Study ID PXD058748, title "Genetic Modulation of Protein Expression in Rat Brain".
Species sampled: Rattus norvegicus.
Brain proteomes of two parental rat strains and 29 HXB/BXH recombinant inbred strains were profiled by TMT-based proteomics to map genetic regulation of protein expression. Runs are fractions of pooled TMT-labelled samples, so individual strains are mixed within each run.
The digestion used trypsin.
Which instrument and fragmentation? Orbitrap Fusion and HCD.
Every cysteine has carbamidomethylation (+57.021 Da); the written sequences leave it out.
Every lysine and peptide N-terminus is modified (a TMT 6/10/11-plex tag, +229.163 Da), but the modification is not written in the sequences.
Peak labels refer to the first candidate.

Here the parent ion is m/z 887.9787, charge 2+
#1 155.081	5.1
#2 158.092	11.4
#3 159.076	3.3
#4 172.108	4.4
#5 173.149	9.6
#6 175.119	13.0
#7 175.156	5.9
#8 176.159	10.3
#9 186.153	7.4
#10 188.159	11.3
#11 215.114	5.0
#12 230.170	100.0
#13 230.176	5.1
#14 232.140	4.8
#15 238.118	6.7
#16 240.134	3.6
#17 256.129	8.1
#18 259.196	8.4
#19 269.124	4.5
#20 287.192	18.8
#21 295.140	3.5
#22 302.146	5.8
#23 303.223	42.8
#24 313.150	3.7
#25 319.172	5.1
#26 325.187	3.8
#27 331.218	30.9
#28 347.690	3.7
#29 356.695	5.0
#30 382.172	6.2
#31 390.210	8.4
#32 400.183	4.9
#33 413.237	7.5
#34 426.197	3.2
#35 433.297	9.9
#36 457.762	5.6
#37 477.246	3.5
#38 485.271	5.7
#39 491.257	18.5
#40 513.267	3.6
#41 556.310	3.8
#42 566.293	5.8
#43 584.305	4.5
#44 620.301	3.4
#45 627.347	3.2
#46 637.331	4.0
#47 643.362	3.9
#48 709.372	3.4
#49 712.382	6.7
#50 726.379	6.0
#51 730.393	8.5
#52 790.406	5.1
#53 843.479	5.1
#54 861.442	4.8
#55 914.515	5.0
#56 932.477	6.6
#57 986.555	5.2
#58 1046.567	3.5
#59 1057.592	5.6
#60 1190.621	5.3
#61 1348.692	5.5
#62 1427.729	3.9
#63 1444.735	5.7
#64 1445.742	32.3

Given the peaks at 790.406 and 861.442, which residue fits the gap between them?
The residue matching the gap of 71.036 is alanine (A), residue mass 71.037.

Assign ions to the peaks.
175.119 is y1; 232.140 is y2; 319.172 is y3; 390.210 is y4; 491.257 is y5; 620.301 is y6; 790.406 is y8; 861.442 is y9; 932.477 is y10; 1444.735 is y16; 331.218 is b1; 643.362 is b5; 730.393 is b6; 843.479 is b7; 914.515 is b8; 158.092 is y1-NH3; 215.114 is y2-NH3; 302.146 is y3-NH3; 712.382 is b6-H2O; 303.223 is a1; 238.118 is internal PGT-H2O; 256.129 is internal PGT; 313.150 is internal PGTG; 400.183 is internal PGTGS; 513.267 is internal PGTGSL; 230.170 is whole tag

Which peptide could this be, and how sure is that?
TPGTGSLAAAVETASGR
Reliability: very high